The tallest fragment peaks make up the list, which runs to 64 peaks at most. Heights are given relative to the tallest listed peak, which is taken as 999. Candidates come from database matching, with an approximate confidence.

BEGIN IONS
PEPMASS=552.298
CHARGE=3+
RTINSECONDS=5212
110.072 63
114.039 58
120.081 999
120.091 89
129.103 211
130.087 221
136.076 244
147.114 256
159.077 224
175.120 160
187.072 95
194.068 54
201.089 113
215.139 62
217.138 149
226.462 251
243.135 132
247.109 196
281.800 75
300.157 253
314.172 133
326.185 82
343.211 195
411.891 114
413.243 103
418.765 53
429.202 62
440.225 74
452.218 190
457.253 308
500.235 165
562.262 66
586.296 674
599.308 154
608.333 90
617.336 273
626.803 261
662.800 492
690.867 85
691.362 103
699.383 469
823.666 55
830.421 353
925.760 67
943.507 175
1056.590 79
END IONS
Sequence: DAIEAVLLMIENPAR
Match probability: 0.99
Molecular formula: C72H123N19O23S | Explained intensity: 46% | Backbone bonds with an ion: 12 of 14 | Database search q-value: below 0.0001 | Measured neutral mass: 1653.872 Da
Fragment assignments:
175.12 → y1
343.21 → y3
457.25 → y4
586.30 → y5
699.38 → y6
830.42 → y7
943.51 → y8
1056.59 → y9
187.07 → b2
300.16 → b3
429.20 → b4
500.24 → b5
599.31 → b6
326.19 → y3-NH3
440.23 → y4-NH3
159.08 → a2
201.09 → EA internal
215.14 → IE-CO internal
243.14 → IE internal
314.17 → AIE internal
413.24 → IEAV internal

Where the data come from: Digest: trypsin. Fragmentation by HCD.